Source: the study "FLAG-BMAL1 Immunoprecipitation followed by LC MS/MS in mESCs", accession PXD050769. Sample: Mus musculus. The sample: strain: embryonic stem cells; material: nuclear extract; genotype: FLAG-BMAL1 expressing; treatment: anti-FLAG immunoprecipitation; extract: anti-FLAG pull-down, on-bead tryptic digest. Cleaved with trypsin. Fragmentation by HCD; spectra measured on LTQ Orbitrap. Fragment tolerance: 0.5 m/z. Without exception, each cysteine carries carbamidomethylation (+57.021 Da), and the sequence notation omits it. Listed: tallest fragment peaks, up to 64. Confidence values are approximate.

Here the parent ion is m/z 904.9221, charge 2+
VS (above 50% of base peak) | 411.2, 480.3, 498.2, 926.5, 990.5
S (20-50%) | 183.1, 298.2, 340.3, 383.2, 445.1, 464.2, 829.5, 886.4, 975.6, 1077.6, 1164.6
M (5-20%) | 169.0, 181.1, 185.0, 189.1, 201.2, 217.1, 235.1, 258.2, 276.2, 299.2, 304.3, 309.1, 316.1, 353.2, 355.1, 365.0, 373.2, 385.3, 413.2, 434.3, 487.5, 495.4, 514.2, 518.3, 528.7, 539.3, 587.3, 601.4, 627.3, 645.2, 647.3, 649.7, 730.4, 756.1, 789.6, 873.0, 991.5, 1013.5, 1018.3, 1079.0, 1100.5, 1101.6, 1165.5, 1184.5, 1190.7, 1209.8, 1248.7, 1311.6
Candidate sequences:
1) [Gln->pyro-Glu]-QADLSFSSPVEM[Oxidation]KNEK: confident, 99%
PTMs: cyclisation to pyroglutamate on the N-terminus and oxidation on M12 | Chemical formula: C77H121N19O29S | Theoretical neutral mass: 1807.8298 Da | Precursor error: -0.1 ppm | Intensity explained: 48% | Bonds covered: 9 of 15 | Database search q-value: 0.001 | Precursor neutral mass: 1807.830 Da | Residues whose order the peaks leave open: Q1-A2, P9-M12, K13-N14, E15-K16
Annotated peaks: 276.2 y(2) +EK, 518.3 y(4) +KN, 990.5 y(8), 1077.6 y(9) +S, 539.3 y(9)++, 1164.6 y(10) +S, 1311.6 y(11) +F, 183.1 b(2) +[Gln->pyro-Glu]-QA, 298.2 b(3) +D, 411.2 b(4) +L, 498.2 b(5) +S, 645.2 b(6) +F, 258.2 y(2)-H2O, 373.2 y(3)-NH3, 480.3 b(5)-H2O, 627.3 b(6)-H2O, 383.2 a(4), 647.3 y(5)-H2O or y(11)-H2O++, 991.5 y(8) isotope, 1165.5 y(10) isotope